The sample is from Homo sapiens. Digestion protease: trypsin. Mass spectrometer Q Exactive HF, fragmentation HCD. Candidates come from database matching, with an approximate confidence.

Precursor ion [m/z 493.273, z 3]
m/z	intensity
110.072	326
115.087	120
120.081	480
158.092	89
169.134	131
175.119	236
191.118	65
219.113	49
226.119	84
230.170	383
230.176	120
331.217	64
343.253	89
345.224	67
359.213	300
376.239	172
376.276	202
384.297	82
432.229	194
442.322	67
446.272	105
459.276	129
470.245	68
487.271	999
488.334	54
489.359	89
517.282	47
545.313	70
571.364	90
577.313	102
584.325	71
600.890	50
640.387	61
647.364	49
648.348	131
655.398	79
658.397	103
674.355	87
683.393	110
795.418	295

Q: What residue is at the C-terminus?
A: The residue is arginine (R).

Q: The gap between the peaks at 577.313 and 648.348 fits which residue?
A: A difference of 71.035 is observed; it matches alanine (A), residue mass 71.037.

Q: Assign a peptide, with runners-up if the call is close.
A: [+229.1629]-EQPVFAMTGLR
ID confidence: firm
Next best: nothing close

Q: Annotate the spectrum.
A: imm(F) at 120.081, y1-NH3 at 158.092, y1 at 175.119, internal FA-CO at 191.118, internal FA at 219.113, internal QP at 226.119, tag ion at 230.170, a1 at 331.217, y3 at 345.224, b1 at 359.213, y4 at 446.272, a2 at 459.276, b2-NH3 at 470.245, b2 at 487.271, y5 at 577.313, b3 at 584.325, y6 at 648.348, a4 at 655.398, b4 at 683.393, y7 at 795.418

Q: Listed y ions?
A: y1, y3, y4, y5, y6 and y7.

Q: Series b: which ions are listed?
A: b1, b2, b3 and b4.

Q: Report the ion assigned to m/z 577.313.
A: The signal at m/z 577.313 corresponds to y5, namely the last 5 residues (MTGLR), charge 1+.

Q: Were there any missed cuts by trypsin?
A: None.